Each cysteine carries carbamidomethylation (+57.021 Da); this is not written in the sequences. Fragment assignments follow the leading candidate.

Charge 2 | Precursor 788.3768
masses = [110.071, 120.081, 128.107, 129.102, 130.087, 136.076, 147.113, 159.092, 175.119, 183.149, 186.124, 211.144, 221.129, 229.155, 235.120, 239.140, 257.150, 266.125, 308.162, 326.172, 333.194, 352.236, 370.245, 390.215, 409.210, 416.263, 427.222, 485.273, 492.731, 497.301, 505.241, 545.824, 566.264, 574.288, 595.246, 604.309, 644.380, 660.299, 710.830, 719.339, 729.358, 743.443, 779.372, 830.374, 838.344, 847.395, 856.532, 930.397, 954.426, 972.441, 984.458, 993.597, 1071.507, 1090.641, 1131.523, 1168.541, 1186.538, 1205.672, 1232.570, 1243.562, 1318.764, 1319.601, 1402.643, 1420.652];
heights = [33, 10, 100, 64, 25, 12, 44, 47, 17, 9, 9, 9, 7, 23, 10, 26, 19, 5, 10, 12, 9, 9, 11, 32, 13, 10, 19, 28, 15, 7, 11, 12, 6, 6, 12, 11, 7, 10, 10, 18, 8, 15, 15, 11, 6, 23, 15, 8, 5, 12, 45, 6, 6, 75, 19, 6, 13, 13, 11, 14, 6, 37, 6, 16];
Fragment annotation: 147.113 [y1 +K] | 333.194 [y2 +W] | 390.215 [y3 +G] | 505.241 [y4 +D] | 604.309 [y5 +V] | 719.339 [y6 +D] | 847.395 [y7 +Q] | 984.458 [y8 +H] | 492.731 [y8^2+] | 1131.523 [y9 +F] | 566.264 [y9^2+] | 1232.570 [y10 +T] | 1319.601 [y11 +S] | 660.299 [y11^2+] | 1420.652 [y12 +T] | 710.830 [y12^2+] | 257.150 [b2 +[+42.0106]-IT] | 729.358 [b6] | 972.441 [b8 +QD] | 1071.507 [b9 +V] | 1186.538 [b10 +D] | 1243.562 [b11 +G] | 129.102 [y1-H2O] | 130.087 [y1-NH3] | 830.374 [y7-NH3] | 1402.643 [y12-H2O] | 239.140 [b2-H2O] | 326.172 [b3-H2O] | 427.222 [b4-H2O] | 574.288 [b5-H2O] | 954.426 [b8-H2O] | 128.107 [a1] | 229.155 [a2] | 779.372 [parent-H2O^2+] | 266.125 [HQ internal] | 110.071 [imm H] | 120.081 [imm F] | 159.092 [imm W]
Shortlist:
* [+42.0106]-ITSTFHQDVDGWK: more likely than not, 80%
Measured neutral mass: 1574.739 Da

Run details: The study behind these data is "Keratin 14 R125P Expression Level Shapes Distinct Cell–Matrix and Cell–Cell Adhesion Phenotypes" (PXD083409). Species: Homo sapiens. The sample: material: integrin adhesion complexes from keratinocytes; time: 72 h culture; extract: DTBP-crosslinked integrin adhesion complex isolation, in-gel trypsin digestion. The digest was prepared with trypsin. Instrument | Q Exactive HF.